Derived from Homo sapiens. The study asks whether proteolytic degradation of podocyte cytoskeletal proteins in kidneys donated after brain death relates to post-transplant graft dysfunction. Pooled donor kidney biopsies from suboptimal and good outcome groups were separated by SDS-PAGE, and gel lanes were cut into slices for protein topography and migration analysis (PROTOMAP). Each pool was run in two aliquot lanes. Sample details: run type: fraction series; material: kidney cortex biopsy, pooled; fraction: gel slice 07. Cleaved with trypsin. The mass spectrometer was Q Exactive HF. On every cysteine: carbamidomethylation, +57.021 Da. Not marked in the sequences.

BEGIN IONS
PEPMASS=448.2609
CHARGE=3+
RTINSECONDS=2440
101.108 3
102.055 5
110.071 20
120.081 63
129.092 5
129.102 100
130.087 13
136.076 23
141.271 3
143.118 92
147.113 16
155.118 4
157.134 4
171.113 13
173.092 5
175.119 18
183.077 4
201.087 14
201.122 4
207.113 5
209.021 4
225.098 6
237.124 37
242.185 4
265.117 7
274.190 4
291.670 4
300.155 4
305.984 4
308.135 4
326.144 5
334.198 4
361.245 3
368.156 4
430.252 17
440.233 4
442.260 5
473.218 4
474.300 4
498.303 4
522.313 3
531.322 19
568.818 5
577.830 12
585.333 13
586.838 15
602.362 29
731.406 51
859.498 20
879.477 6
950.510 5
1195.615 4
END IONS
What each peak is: 175.119 -> y1 +R, 274.190 -> y2 +V, 474.300 -> y4 +SI, 531.322 -> y5 +G, 602.362 -> y6 +A, 731.406 -> y7 +E, 859.498 -> y8 +K, 430.252 -> y8(2+), 522.313 -> y10(2+) +AL, 586.838 -> y11(2+) +E, 171.113 -> b2 +AV, 300.155 -> b3 +E, 585.333 -> y6-NH3, 577.830 -> y11-H2O(2+), 143.118 -> a2, 442.260 -> precursor-H2O(3+), 173.092 -> internal-EA-CO, 183.077 -> internal-EA-H2O, 201.087 -> internal-EA, 201.122 -> internal-SI, 242.185 -> internal-LK, 101.108 -> imm(K), 102.055 -> imm(E)
Matches:
1. AVEALKEAGSIVR [0.99]
Formula: C58H103N17O19; Theoretical neutral mass: 1341.7616 Da; Precursor mass error: -0.6 ppm; Matched intensity: 49%; Bond coverage: 9 of 12; Observed mass: 1341.761 Da